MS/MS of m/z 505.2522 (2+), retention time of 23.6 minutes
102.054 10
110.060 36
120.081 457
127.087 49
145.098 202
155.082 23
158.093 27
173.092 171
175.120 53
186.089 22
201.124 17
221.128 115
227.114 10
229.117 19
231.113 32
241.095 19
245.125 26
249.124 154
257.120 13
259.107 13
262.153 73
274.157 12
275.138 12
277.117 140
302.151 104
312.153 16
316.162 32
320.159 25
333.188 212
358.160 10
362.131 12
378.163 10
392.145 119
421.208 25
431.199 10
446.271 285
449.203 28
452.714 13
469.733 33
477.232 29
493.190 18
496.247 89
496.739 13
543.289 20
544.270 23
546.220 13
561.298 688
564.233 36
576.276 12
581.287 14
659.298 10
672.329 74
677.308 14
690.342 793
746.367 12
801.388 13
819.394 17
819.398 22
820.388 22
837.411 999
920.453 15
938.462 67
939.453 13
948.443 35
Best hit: ATFEDIASR - 0.99
PTMs: none | Calculated monoisotopic mass: 1008.4876 Da | Mass error: +2.2 ppm | Matched intensity: 94% | Protein match: Peptidyl-prolyl cis-trans isomerase (LOC101491085, A0A1S2YSU2) | Protein positions: 62-70 | Organism: Cicer arietinum | Residues the ladder does not order: none
Peak assignments:
102.054 10 imm E
110.060 36 n/a
120.081 457 imm F
127.087 49 n/a
145.098 202 a2
155.082 23 b2-H2O
158.093 27 y1-NH3
173.092 171 b2
175.120 53 y1
186.089 22 n/a
201.124 17 DI-CO internal
221.128 115 TF-CO internal
227.114 10 n/a
229.117 19 DI internal
231.113 32 TF-H2O internal
241.095 19 n/a
245.125 26 y2-NH3
249.124 154 TF internal
257.120 13 n/a
259.107 13 FE-H2O internal
262.153 73 y2
274.157 12 n/a
275.138 12 n/a
277.117 140 FE internal
302.151 104 b3-H2O
312.153 16 n/a
316.162 32 y3-NH3
320.159 25 b3
333.188 212 y3
358.160 10 EDI internal
362.131 12 n/a
378.163 10 TFE internal
392.145 119 FED internal
421.208 25 a4
431.199 10 b4-H2O
446.271 285 y4
449.203 28 b4
452.714 13 n/a
469.733 33 y8++
477.232 29 n/a
493.190 18 TFED internal
496.247 89 parent-H2O++
496.739 13 parent-NH3++
543.289 20 y5-H2O
544.270 23 y5-NH3
546.220 13 b5-H2O
561.298 688 y5
564.233 36 b5
576.276 12 n/a
581.287 14 n/a
659.298 10 b6-H2O
672.329 74 y6-H2O
677.308 14 b6
690.342 793 y6
746.367 12 n/a
801.388 13 n/a
819.394 17 n/a
819.398 22 y7-H2O
820.388 22 y7-NH3
837.411 999 y7
920.453 15 y8-H2O
938.462 67 y8
939.453 13 n/a
948.443 35 n/a

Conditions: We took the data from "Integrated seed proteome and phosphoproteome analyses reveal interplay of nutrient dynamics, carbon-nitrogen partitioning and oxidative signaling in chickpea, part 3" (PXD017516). Sample species: Cicer arietinum. Proteins were proteolysed with trypsin. MS/MS acquired on TripleTOF 6600.